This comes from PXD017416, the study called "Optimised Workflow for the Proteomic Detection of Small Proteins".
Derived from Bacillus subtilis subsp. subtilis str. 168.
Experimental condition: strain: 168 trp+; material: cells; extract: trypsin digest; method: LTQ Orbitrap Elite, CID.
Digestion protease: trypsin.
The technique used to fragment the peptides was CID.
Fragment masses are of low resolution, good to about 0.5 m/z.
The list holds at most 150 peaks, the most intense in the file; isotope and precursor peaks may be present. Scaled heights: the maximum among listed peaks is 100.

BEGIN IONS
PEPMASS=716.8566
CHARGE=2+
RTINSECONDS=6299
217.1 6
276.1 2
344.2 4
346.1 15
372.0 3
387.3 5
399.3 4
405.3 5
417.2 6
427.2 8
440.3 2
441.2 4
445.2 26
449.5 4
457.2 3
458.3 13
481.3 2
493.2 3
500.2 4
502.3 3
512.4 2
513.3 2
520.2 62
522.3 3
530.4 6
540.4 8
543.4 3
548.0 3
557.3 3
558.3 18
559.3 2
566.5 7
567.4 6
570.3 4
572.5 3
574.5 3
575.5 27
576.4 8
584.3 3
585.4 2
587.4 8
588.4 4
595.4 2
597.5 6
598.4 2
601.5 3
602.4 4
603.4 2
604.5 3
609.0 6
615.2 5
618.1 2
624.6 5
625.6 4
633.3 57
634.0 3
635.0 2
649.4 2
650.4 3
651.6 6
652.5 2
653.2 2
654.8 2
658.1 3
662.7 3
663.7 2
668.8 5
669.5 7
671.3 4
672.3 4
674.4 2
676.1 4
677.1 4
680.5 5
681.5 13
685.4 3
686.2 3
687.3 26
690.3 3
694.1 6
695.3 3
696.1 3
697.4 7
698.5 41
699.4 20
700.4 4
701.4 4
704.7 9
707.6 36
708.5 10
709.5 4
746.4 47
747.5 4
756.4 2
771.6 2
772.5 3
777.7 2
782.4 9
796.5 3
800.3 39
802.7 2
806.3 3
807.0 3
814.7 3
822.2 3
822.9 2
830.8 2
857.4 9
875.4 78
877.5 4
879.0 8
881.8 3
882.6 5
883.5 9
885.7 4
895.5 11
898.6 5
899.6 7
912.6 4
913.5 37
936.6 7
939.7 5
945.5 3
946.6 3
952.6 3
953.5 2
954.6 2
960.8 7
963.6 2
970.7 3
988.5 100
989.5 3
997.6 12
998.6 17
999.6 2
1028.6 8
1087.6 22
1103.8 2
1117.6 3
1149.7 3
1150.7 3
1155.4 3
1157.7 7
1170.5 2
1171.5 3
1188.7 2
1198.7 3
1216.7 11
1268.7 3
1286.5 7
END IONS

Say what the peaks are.
988.5 -> y8 | 875.4 -> y7 | 520.2 -> y4 | 633.3 -> y5 | 746.4 -> y6 | 800.3 -> b7 | 913.5 -> b8 | 707.6 -> parent-H2O(2+) | 687.3 -> b6 | 445.2 -> b4 | 1087.6 -> y9 | 558.3 -> b5 | 346.1 -> b3 | 895.5 -> b8-H2O | 1216.7 -> y10 | 782.4 -> b7-H2O | 857.4 -> y7-H2O | 1028.6 -> b9 | 427.2 -> b4-H2O | 1286.5 -> b11 | 1157.7 -> b10 | 217.1 -> b2 | 417.2 -> a4 | 405.3 -> y3 | 747.5 -> y6 iso1 | 989.5 -> y8 iso1 | 502.3 -> y4-H2O | 559.3 -> b5 iso1 | 276.1 -> y2

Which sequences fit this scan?
1. TDEVLEIIDEEK 99%

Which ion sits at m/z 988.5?
The signal at m/z 988.5 corresponds to y8, namely the last 8 residues (LEIIDEEK), charge 1+.

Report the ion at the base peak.
The m/z 988.5 peak is y8, meaning the last 8 residues (LEIIDEEK), charge 1+.